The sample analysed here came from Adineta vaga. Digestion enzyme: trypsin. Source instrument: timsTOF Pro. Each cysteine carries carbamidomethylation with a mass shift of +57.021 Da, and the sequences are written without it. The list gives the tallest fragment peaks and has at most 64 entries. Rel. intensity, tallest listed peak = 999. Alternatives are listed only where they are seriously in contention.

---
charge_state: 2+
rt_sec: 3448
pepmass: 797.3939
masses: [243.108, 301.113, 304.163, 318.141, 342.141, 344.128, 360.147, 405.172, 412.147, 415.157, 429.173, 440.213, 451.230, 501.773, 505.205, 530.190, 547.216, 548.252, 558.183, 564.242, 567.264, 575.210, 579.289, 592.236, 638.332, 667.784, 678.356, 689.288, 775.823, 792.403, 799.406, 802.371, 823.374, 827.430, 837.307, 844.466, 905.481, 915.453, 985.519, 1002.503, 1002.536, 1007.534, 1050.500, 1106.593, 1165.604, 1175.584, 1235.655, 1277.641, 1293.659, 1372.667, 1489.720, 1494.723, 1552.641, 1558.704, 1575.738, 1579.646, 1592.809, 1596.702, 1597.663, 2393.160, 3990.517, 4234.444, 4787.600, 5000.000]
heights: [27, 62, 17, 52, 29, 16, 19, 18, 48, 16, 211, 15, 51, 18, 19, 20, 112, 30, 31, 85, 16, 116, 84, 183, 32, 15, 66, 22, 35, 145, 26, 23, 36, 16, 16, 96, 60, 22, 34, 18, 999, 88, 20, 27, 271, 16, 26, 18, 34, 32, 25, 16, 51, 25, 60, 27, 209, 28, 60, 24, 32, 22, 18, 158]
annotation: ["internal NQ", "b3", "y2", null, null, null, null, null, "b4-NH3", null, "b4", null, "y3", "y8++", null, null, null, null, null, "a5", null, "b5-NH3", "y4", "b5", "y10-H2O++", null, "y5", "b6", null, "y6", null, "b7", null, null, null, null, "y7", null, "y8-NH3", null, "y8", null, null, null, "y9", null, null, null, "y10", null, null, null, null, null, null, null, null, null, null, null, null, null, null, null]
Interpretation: DANQYPINVQFER (secure, 99%)
PTMs: none; Formula: C70H104N20O23; Precursor error: +9.4 ppm; Intensity explained: 61%; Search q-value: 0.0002; Neutral mass: 1592.773 Da